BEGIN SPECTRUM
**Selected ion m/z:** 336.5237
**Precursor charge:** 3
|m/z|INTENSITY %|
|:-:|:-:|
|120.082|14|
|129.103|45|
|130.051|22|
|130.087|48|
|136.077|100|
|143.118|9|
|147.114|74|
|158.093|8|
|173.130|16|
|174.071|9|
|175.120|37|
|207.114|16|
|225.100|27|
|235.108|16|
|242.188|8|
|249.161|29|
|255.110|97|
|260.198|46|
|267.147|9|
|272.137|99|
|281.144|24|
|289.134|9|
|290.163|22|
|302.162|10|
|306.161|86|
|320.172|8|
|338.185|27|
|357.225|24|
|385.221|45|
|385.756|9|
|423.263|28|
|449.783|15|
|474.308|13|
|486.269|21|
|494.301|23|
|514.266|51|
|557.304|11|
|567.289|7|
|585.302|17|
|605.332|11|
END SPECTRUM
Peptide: DRLEAYIK
Probability: 99%
Next best: -
Elemental formula: C45H74N12O14
Mass error: +4.5 ppm
Explained intensity: 66%
Backbone bonds with an ion: 6 of 7
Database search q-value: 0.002
Order taken from the database: D1-R2
Assignments:
ion	m/z
y1-H2O	129.10
y1-NH3	130.09
imm Y	136.08
y1	147.11
internal-AY-CO	207.11
internal-AY	235.11
y2-H2O	242.19
b2-NH3	255.11
y2	260.20
b2	272.14
a3	357.23
b3	385.22
y3	423.26
a4	486.27
y4	494.30
b4	514.27
a5	557.30
b5-H2O	567.29
b5	585.30
y5-H2O	605.33

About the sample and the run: Taxon: Arabidopsis thaliana. Recorded for this sample: strain: Col-0; genotype: wild type; material: seedlings (cotyledons); treatment: lincomycin; time: 6 days after sowing; extract: soluble protein fraction. The peptides come from proteins digested with trypsin. Run on Q Exactive.